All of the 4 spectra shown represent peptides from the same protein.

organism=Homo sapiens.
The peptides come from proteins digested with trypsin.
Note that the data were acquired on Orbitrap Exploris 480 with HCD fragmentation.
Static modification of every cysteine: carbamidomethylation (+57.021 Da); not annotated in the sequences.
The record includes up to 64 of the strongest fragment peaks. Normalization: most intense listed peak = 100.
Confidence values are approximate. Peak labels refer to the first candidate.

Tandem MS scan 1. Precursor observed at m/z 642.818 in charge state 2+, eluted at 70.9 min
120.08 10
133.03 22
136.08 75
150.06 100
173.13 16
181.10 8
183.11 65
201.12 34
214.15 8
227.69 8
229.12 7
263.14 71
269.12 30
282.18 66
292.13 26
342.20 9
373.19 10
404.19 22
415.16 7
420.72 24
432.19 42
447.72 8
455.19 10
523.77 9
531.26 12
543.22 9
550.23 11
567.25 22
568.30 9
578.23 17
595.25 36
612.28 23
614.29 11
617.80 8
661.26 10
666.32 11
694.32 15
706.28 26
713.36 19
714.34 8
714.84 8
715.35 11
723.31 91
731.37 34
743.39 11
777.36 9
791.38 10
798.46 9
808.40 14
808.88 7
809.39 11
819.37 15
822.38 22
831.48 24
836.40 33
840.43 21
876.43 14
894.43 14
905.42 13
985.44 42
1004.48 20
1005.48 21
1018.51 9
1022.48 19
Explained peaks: {"150.06": "y1", "723.31": "internal PGNYYQ", "136.08": "imm. Y", "263.14": "y2", "282.18": "b3-H2O", "183.11": "b2-H2O", "985.44": "y8", "432.19": "internal PGNY", "595.25": "internal PGNYY", "201.12": "b2", "731.37": "b7", "269.12": "internal PGN", "292.13": "internal YQ", "1005.48": "b9-H2O+i", "1004.48": "b9-H2O", "1022.48": "b9", "713.36": "b7-H2O", "173.13": "a2", "894.43": "b8", "876.43": "b8-H2O", "455.19": "internal YYQ", "373.19": "y3-H2O", "568.30": "b6", "714.34": "b7-NH3"}
Possible sequences:
  VTVPGNYYQLM | 99%

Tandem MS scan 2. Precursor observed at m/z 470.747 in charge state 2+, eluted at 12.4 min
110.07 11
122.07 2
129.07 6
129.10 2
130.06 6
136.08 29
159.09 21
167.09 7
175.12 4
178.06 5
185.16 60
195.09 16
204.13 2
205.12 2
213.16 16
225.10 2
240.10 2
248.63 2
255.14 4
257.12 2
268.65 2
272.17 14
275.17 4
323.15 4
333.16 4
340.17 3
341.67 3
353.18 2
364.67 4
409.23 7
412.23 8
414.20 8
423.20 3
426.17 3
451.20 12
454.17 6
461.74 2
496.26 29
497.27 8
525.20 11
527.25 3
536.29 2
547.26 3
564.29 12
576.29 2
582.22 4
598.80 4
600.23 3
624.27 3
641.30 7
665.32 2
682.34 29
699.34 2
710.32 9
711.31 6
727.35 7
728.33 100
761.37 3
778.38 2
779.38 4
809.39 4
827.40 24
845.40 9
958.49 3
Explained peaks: {"728.33": "y7", "185.16": "a2", "827.40": "y8", "213.16": "b2", "110.07": "imm. H", "710.32": "y7-H2O", "414.20": "y8²⁺", "412.23": "y4", "641.30": "y6", "454.17": "internal SNDH", "129.07": "internal AG", "364.67": "y7²⁺", "809.39": "y8-H2O", "275.17": "y3", "527.25": "y5", "624.27": "y6-NH3", "204.13": "y2", "129.10": "y1-H2O", "461.74": "parent-H2O²⁺"}
Possible sequences:
  IVSNDHAGK | 99%

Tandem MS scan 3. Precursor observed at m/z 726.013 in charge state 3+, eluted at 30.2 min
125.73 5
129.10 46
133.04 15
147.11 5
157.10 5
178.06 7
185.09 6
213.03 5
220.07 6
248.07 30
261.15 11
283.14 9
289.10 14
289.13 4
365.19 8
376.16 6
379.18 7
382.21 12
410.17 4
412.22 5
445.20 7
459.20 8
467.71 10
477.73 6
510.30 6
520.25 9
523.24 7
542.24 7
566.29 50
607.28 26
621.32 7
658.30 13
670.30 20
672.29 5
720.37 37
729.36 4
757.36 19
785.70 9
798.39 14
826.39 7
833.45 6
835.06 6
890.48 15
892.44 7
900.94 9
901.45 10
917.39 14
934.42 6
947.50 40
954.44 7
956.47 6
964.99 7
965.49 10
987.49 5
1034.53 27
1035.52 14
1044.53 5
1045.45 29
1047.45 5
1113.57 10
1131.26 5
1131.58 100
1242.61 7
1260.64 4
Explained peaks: {"1131.58": "y11", "566.29": "y11²⁺", "129.10": "y1-H2O", "947.50": "y9", "720.37": "y6", "248.07": "b2", "1045.45": "b9", "1034.53": "y10", "607.28": "y5", "670.30": "internal PGQVCQ", "757.36": "b7", "133.04": "imm. C(cam)", "890.48": "y8", "917.39": "b8", "289.10": "internal CQ", "658.30": "b6", "382.21": "internal PGQV", "261.15": "y2", "965.49": "y18²⁺+i", "1113.57": "y11-H2O", "520.25": "y4", "283.14": "internal PGQ", "900.94": "y17²⁺", "459.20": "b8²⁺", "542.24": "internal PGQVC", "964.99": "y18²⁺", "1242.61": "y12-NH3", "523.24": "b9²⁺", "621.32": "y12-H2O²⁺", "379.18": "b7²⁺", "220.07": "a2", "185.09": "internal PS", "376.16": "b3", "956.47": "y18-NH3²⁺", "833.45": "y7", "157.10": "internal PS-CO", "147.11": "y1", "672.29": "b13²⁺", "412.22": "internal PSGGI", "289.13": "internal CK"}
Possible sequences:
  SCKPGQVCQPSGGILSCVNK | 99%

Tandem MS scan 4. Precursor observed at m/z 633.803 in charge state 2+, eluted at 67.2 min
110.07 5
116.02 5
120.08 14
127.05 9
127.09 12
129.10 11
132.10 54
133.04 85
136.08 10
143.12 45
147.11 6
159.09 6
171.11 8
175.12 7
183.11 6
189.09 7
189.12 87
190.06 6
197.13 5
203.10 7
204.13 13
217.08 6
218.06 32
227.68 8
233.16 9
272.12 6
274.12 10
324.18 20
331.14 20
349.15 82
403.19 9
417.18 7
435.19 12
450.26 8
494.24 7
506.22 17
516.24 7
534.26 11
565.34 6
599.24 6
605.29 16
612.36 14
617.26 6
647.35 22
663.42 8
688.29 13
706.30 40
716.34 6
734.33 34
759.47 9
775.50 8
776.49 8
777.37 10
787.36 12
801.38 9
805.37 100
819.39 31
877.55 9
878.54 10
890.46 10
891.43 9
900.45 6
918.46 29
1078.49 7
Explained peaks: {"805.37": "b8", "189.12": "y2", "133.04": "imm. C(cam)", "349.15": "y3", "132.10": "y1", "734.33": "b7", "218.06": "internal CG", "918.46": "b9", "331.14": "y3-H2O", "506.22": "internal PSSYA", "605.29": "b6", "435.19": "internal PSSY", "787.36": "b8-H2O", "534.26": "b5", "274.12": "internal LC", "777.37": "a8", "136.08": "imm. Y", "890.46": "a9", "171.11": "y2-H2O", "516.24": "b5-H2O", "1078.49": "b10", "900.45": "b9-H2O", "190.06": "internal CG-CO", "272.12": "internal PSS", "197.13": "b2"}
Possible sequences:
  VPSSYAEALCGL | 99%

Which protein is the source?
IgGFc-binding protein (FCGBP, Q9Y6R7).